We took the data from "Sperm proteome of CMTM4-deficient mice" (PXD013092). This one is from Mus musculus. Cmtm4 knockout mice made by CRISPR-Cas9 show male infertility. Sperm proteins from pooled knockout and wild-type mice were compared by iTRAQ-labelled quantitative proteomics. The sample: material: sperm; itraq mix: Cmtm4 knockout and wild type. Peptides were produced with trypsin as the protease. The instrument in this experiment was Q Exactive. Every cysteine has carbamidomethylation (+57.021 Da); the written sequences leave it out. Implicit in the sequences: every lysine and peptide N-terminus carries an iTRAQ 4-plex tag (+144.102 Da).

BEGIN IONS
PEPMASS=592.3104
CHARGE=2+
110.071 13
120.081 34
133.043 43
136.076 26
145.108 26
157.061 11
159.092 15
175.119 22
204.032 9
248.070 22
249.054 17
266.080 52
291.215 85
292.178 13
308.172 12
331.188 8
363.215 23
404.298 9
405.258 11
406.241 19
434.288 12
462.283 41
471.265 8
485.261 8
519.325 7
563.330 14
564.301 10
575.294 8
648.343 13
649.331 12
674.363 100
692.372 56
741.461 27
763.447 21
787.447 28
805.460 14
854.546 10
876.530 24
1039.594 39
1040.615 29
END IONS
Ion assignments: {"266.08": "y2 +CS", "292.18": "b1 +F", "363.22": "b2 +A", "462.28": "b3 +V", "692.37": "b5 +ET", "805.46": "b6 +L", "248.07": "y2-H2O", "674.36": "b5-H2O", "787.45": "b6-H2O", "434.29": "a3", "120.08": "imm F", "133.04": "imm C(cam)", "145.11": "whole tag"}
Assignment: FAVETLICS
Assignment confidence: 0.99
Alternatives: none close
PTMs: only the fixed ones | Molecular formula: C50[13C]3H86N11[15N]O16S | Theoretical neutral mass: 1182.6076 Da | Bonds covered: 6 of 8